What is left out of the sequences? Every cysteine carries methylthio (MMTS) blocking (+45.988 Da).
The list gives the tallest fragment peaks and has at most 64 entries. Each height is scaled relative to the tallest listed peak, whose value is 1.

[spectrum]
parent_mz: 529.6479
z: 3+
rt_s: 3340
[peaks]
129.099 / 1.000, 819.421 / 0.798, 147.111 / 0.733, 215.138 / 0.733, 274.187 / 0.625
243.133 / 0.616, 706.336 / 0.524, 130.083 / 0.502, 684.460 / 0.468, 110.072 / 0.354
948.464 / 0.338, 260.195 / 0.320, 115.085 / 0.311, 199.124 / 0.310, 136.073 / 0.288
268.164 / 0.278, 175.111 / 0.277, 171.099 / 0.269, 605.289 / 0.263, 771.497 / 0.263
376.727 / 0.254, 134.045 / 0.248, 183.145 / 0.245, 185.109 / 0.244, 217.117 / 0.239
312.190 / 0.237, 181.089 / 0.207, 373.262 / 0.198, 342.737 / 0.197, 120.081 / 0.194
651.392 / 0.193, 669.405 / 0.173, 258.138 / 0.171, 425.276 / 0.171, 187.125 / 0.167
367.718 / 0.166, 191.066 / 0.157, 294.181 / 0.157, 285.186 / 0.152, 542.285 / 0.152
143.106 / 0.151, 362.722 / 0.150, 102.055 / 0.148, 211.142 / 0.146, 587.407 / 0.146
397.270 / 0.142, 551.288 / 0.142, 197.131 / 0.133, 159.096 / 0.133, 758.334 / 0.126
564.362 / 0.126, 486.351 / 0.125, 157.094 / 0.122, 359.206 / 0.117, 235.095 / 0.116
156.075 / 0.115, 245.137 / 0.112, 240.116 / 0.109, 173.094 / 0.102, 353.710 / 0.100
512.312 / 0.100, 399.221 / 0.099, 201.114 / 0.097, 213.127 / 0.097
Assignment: KRPLSSM[Oxidation]SPTIILK - confident, 99%
Chemical formula: C70H127N19O20S
Matched intensity: 19%
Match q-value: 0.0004
Neutral mass: 1585.922 Da
Residues the ladder does not order: K1-R2, P3-S6
Peak labels:
143.106	b2++
147.111	y1
260.195	y2
342.737	y6++
542.285	b10-H2O++
551.288	b10++
564.362	b5-H2O
587.407	y5
651.392	b6-H2O
669.405	b6
684.460	y6
771.497	y7

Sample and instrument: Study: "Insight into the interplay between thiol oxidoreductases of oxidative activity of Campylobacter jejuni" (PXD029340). The specimen is from Campylobacter jejuni subsp. jejuni 81116. Sample conditions: strain: 81116; genome: CP000814; material: cells; extract: periplasmic proteins (osmotic shock, TCA precipitation); medium: BHI with 5% fetal bovine serum; time: 16-18 h; setting: microaerobic, 37 °C. Protease for the digest: trypsin. The instrument was Q Exactive.